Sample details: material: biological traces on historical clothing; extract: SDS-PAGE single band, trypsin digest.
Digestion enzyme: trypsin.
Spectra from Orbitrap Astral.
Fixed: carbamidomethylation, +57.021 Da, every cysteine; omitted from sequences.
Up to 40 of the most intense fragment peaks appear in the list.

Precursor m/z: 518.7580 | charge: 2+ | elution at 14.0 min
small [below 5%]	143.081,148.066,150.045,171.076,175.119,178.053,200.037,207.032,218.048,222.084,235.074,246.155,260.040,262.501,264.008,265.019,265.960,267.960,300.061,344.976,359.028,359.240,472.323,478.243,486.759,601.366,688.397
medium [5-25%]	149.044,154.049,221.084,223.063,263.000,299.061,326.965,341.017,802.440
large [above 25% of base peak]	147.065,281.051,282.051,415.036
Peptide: SM(ox)NSEIIAR
Confidence: fairly high, 90%
Modifications: oxidation on M2 | Precursor error: -0.4 ppm | Residues whose order the peaks leave open: S1-M2
What each peak is:
802.44 y7
235.07 b2
601.37 y5
175.12 y1
688.40 y6
246.16 y2
486.76 precursor-CH4SO^2
171.08 b2-CH4SO
472.32 y4
359.24 y3